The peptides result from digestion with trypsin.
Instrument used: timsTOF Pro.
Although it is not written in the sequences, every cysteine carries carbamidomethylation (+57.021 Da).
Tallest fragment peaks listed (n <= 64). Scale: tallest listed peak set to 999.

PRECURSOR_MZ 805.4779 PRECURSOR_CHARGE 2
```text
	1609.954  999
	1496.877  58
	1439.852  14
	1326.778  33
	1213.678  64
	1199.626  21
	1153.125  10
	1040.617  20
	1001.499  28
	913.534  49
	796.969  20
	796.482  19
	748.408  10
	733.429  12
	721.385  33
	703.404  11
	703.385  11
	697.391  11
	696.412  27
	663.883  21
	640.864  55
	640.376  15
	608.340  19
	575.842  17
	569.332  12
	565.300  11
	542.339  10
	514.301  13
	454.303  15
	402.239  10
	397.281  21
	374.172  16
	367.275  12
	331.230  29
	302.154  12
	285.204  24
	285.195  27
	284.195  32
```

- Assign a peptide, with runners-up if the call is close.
  LGIIGDKPITAAELAK
Assignment confidence: 99%

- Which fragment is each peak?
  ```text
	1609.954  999 prec
	1496.877  58 y15
	1439.852  14 y14
	1326.778  33 y13
	1213.678  64 y12
	1199.626  21 none
	1153.125  10 none
	1040.617  20 none
	1001.499  28 none
	913.534  49 y9
	796.969  20 prec-17^2
	796.482  19 prec-18^2
	748.408  10 none
	733.429  12 none
	721.385  33 none
	703.404  11 y7
	703.385  11 none
	697.391  11 none
	696.412  27 none
	663.883  21 y13^2
	640.864  55 none
	640.376  15 b13^2
	608.340  19 none
	575.842  17 b12^2
	569.332  12 b6
	565.300  11 none
	542.339  10 none
	514.301  13 none
	454.303  15 b5
	402.239  10 none
	397.281  21 b4
	374.172  16 none
	367.275  12 none
	331.230  29 y3
	302.154  12 none
	285.204  24 none
	285.195  27 none
	284.195  32 b3
```

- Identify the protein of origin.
  M16 family peptidase (CCNA_02661, A0A0H3CB39), residues 823 to 838.

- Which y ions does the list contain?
  y3, y7, y9, y12, y13, y14 and y15.